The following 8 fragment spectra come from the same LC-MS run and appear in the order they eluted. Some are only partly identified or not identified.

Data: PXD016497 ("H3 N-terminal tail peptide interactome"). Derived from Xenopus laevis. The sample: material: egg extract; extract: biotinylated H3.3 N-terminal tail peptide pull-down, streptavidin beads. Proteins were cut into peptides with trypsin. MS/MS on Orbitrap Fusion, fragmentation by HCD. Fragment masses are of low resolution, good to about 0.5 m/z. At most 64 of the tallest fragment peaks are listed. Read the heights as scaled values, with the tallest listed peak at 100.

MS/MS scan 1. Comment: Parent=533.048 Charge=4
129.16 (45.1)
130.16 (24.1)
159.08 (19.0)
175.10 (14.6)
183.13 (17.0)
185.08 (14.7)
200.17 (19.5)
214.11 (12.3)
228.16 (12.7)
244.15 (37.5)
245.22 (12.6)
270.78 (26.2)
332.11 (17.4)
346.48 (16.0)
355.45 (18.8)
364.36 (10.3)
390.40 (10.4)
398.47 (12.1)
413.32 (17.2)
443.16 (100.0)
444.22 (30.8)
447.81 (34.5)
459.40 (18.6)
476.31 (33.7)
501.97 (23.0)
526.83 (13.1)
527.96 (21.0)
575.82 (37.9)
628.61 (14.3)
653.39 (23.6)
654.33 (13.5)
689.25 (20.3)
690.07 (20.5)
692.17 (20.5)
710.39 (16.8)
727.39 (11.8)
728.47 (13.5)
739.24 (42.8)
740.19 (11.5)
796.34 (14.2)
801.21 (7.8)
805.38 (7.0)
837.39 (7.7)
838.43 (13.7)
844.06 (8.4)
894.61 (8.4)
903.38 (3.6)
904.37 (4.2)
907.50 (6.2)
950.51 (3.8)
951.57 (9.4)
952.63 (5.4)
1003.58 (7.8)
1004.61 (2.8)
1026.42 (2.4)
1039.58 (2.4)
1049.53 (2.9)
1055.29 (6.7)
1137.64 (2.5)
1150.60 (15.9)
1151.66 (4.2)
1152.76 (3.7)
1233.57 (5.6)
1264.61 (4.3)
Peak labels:
  244.15 y2 +PK
  1003.58 y9
  1150.60 y10 +F
  575.82 y10^2
  689.25 y12^2 +NI
  739.24 y13^2 +V
  844.06 y15^2 +PL
  443.16 b4
  270.78 b5^2 +P
  653.39 b6 +L
  838.43 a8
  129.16 a1 or y1-H2O
  727.39 b13-NH3^2 or b13-H2O^2
  444.22 b4+i
  1004.61 y9+i
  1151.66 y10+i
Call: RTGQPLVNIFTDKETGKPK (strong, 90%)
Matched intensity: 41%; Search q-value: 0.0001; Neutral mass: 2128.163 Da

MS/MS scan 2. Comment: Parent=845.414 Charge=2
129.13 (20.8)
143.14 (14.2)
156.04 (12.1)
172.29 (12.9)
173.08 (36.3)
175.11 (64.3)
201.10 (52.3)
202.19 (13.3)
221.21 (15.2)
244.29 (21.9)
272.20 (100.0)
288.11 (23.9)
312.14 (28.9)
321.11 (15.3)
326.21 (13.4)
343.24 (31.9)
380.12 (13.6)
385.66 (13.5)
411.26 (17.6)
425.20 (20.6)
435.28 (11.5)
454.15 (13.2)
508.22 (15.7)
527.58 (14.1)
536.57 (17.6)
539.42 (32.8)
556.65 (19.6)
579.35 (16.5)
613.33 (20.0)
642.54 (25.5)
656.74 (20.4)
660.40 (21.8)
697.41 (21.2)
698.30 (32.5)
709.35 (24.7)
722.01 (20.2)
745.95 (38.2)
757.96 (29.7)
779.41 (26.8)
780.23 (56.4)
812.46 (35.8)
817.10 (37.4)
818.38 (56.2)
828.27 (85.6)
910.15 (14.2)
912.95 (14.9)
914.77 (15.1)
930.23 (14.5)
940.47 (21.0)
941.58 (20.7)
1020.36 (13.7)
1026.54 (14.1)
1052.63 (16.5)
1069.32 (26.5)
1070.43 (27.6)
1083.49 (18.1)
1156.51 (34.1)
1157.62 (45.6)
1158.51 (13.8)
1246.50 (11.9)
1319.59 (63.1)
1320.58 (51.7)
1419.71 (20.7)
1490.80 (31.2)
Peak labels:
  175.11 y1 +R
  312.14 y2 +H
  411.26 y3 +V
  539.42 y4 +Q
  697.41 y6 +TG
  812.46 y7 +D
  940.47 y8 +Q
  1156.51 y10 +SE
  1319.59 y11 +Y
  660.40 y11^2
  201.10 b2 +TV
  272.20 b3 +A
  173.08 a2
  244.29 a3
  343.24 a4
  1320.58 y11+i
Call: TVAVYSEQDTGQVHR (very strong, 99%)
Matched intensity: 37%; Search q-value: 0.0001; Protein: Pyruvate carboxylase (pc.L, A0A974D4L2); Protein positions: 63-77; Neutral mass: 1688.813 Da

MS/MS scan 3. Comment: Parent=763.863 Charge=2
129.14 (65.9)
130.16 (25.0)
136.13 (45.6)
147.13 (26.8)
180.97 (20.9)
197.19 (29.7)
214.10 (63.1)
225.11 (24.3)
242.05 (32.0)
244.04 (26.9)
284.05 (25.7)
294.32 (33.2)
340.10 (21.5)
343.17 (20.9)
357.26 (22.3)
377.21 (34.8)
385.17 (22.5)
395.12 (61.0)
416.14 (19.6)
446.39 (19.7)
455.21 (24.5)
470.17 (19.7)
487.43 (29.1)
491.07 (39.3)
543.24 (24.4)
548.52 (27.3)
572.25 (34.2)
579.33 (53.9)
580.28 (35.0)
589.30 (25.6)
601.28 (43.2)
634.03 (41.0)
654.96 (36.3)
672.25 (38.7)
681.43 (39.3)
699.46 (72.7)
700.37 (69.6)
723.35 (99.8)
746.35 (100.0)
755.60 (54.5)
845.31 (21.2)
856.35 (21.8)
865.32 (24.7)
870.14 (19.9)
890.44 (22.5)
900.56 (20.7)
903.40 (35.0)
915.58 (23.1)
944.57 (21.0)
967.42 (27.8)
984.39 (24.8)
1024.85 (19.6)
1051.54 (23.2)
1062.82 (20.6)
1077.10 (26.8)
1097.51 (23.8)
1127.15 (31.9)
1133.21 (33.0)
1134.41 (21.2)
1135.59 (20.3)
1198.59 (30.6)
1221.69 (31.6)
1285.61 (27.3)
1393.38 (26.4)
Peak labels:
  147.13 y1 +K
  294.32 y2 +M[+15.9949]
  385.17 y6^2
  856.35 y7 +S
  984.39 y8 +Q
  1097.51 y9 +L
  1198.59 y10 +T
  1285.61 y11 +S
  242.05 b2 +QI
  543.24 b5 +STL
  129.14 y1-H2O
  967.42 y8-NH3
  225.11 b2-NH3
  214.10 a2
Call: QISTLQSQMTDM[+15.9949]K (moderate, 80%) or QISTLQSQM[+15.9949]TDMK (very weak, 15%)
Too few site-determining ions to place the modification firmly.
Neutral mass: 1525.711 Da

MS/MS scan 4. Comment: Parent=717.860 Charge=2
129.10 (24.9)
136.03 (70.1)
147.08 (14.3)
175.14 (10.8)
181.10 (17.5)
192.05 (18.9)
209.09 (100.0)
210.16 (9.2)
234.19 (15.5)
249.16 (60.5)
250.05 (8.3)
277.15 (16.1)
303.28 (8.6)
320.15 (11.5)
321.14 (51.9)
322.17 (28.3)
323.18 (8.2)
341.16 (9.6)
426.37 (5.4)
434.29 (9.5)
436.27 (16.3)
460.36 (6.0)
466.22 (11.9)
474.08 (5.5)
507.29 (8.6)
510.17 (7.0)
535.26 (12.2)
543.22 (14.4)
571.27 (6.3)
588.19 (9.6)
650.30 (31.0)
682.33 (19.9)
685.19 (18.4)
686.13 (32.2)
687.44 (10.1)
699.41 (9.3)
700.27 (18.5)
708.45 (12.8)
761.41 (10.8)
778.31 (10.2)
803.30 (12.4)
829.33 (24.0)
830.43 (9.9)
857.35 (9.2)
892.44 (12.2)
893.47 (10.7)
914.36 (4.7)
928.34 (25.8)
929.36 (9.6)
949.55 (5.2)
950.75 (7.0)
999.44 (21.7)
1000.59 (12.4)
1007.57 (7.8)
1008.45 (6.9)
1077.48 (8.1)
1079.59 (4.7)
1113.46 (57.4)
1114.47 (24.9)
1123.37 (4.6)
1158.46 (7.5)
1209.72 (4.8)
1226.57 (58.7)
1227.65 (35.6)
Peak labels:
  175.14 y1 +R
  466.22 y3 +YQ
  829.33 y6 +FSE
  928.34 y7 +V
  999.44 y8 +A
  1113.46 y9 +N
  1226.57 y10 +L
  209.09 b2 +AH
  322.17 b3 +L
  436.27 b4 +N
  507.29 b5 +A
  192.05 b2-NH3
  588.19 b6-H2O
  181.10 a2
  682.33 y5 or y11^2
  136.03 imm. Y
  830.43 y6+i
  929.36 y7+i
  1000.59 y8+i
  1227.65 y10+i
Call: AHLNAVFSEYQR (very strong, 99%)
Matched intensity: 49%; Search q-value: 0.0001; Neutral mass: 1433.705 Da

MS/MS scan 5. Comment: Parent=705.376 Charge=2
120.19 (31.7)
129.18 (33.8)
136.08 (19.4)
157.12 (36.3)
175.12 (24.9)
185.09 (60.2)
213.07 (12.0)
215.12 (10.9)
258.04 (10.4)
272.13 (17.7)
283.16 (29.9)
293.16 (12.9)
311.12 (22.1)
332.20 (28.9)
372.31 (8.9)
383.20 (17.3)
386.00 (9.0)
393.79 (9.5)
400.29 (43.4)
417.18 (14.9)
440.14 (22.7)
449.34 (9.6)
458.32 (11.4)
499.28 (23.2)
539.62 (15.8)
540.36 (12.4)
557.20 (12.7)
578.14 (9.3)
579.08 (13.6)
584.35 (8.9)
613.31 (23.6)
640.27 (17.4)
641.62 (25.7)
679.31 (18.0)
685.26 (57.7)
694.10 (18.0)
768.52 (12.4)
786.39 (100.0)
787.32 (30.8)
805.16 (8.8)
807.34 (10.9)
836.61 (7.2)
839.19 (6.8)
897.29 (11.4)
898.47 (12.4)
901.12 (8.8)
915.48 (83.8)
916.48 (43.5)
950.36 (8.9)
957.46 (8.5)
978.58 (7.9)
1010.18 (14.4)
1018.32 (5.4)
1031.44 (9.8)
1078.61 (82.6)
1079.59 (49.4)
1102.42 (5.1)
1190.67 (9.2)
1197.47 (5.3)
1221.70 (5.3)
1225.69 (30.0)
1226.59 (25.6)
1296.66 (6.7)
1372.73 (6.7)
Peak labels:
  400.29 y3 +PRK
  499.28 y4 +V
  685.26 y6 +GE
  786.39 y7 +T
  393.79 y7^2
  915.48 y8 +E
  458.32 y8^2
  1078.61 y9 +Y
  1225.69 y10 +F
  613.31 y10^2
  1296.66 y11 +A
  185.09 b2 +LA
  332.20 b3 +F
  129.18 y1-H2O
  383.20 y3-NH3
  768.52 y7-H2O
  898.47 y8-NH3
  449.34 y8-H2O^2
  157.12 a2
  120.19 imm. F
  136.08 imm. Y
  787.32 y7+i
  916.48 y8+i
  1079.59 y9+i
  1226.59 y10+i
Call: LAFYETGEVPRK (very strong, 99%)
Matched intensity: 64%; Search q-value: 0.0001; Neutral mass: 1408.737 Da

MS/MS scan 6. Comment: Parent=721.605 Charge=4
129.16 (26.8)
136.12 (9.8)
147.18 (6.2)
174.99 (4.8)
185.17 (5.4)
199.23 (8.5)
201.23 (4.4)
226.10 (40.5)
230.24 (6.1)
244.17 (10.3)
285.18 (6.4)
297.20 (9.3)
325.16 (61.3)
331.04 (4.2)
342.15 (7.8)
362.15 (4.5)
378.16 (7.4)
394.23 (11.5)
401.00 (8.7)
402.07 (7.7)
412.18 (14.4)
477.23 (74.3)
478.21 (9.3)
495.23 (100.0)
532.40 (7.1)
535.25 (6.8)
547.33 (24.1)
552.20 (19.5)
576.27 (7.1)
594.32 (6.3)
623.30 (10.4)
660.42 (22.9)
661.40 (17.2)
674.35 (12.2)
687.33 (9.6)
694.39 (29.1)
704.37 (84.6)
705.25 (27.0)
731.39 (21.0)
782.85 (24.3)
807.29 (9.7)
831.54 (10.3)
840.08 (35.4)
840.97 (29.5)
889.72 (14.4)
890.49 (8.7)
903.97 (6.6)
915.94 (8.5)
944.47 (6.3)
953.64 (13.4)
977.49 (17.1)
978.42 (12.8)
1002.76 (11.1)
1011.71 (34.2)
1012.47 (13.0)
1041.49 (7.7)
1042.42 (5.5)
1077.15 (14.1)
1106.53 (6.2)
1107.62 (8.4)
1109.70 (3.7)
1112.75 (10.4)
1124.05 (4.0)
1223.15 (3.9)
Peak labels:
  147.18 y1 +K
  244.17 y2 +P
  547.33 y4 +FR
  660.42 y5 +I
  731.39 y6 +A
  977.49 y8 +DM
  1106.53 y9 +E
  1041.49 y17^2
  285.18 b2 +KR
  674.35 b5 +PEY
  782.85 b12^2
  840.08 b13^2 +N
  889.72 b14^2 +V
  1011.71 b16^2 +ED
  1077.15 b17^2 +M
  1112.75 b18^2 +A
  129.16 y1-H2O
  226.10 y2-H2O
  136.12 imm. Y
  978.42 y8+i
Call: KRPEYKPYDEEENVEDMAIFRPK (very strong, 99%)
Matched intensity: 33%; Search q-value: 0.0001; Protein: MGC53679 protein (sart1.S, Q7ZYC1); Protein positions: 283-305; Neutral mass: 2882.391 Da

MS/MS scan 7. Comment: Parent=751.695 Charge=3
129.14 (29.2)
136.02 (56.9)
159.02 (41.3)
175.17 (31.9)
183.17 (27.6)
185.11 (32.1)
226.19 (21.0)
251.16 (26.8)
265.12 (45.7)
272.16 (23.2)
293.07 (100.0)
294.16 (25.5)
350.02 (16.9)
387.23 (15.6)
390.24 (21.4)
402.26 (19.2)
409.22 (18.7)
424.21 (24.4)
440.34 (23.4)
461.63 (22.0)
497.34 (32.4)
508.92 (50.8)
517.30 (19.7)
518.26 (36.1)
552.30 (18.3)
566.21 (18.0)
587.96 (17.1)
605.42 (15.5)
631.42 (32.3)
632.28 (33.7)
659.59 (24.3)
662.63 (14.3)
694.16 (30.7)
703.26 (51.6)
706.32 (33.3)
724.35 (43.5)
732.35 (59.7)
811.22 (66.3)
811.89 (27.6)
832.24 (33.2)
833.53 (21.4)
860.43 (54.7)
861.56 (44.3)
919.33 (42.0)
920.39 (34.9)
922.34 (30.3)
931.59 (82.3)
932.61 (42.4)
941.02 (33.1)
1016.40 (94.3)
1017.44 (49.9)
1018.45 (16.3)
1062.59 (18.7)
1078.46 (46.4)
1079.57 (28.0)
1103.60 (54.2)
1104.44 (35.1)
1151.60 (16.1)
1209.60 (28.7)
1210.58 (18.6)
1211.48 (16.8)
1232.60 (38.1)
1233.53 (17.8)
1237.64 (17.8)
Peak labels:
  175.17 y1 +R
  402.26 y3 +NL
  517.30 y4 +D
  632.28 y5 +D
  703.26 y6 +A
  832.24 y7 +E
  919.33 y8 +S
  1016.40 y9 +P
  508.92 y9^2
  552.30 y10^2 +S
  1232.60 y11 +E
  922.34 b8
  461.63 b8^2
  1237.64 b11 +VES
  811.22 b15^2
  1017.44 y9+i
  1233.53 y11+i
Call: MPKPPIEEVESPSEADDNLR (very strong, 99%)
Matched intensity: 29%; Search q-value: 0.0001; Protein: acetyl-CoA carboxylase (LOC108715603, A0A1L8HZX3); Protein positions: 48-67; Neutral mass: 2252.063 Da

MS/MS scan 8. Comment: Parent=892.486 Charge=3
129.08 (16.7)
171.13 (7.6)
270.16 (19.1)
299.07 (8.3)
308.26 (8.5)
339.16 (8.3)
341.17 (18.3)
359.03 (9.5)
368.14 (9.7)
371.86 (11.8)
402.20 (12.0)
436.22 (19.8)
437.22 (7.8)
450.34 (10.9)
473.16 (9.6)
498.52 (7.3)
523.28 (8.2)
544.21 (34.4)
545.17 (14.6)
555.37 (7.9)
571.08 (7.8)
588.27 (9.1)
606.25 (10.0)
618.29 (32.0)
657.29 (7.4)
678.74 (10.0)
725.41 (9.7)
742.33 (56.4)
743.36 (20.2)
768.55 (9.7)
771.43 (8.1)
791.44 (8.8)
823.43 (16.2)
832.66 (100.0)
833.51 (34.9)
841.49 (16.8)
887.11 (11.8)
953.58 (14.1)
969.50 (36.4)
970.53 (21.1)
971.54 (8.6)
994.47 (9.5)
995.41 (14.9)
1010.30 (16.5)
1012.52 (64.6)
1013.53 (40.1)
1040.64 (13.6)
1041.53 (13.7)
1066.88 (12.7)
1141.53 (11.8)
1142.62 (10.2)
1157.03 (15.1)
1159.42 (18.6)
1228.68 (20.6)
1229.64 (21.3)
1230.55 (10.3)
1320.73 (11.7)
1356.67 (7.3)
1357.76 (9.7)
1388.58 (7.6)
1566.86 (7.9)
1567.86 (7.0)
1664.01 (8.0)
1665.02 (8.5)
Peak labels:
  742.33 y6
  371.86 y6^2
  841.49 y7 +V
  969.50 y9 +GA
  1040.64 y10 +A
  1141.53 y11 +T
  1228.68 y12 +S
  1356.67 y13 +Q
  678.74 y13^2
  1566.86 y15 +PI
  523.28 y15^3
  1664.01 y16 +P
  832.66 y16^2
  1010.30 y19^2 +NKL
  1066.88 y20^2 +L
  1159.42 y22^2 +NA
  359.03 b4
  473.16 b5 +N
  544.21 b6 +A
  657.29 b7 +L
  771.43 b8 +N
  450.34 b9^2 +K
  1012.52 b10 +L
  129.08 y1-H2O
  725.41 y6-NH3
  270.16 b3-H2O
  341.17 b4-H2O
  994.47 b10-H2O
  995.41 b10-NH3
  823.43 y7-H2O or y16-H2O^2
  1229.64 y24-NH3^2 or y24-H2O^2
  545.17 b6+i
  970.53 y9+i
  1013.53 b10+i
  1142.62 y11+i
  1567.86 y15+i
  1665.02 y16+i
Call: [+42.0106]-ASSANALNKLPPIQSTAGAVPVRNEK (very strong, 99%)
Matched intensity: 69%; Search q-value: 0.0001; Protein: Mfap1-prov protein (mfap1.L, Q7ZY03); Protein positions: 2-27; Neutral mass: 2674.436 Da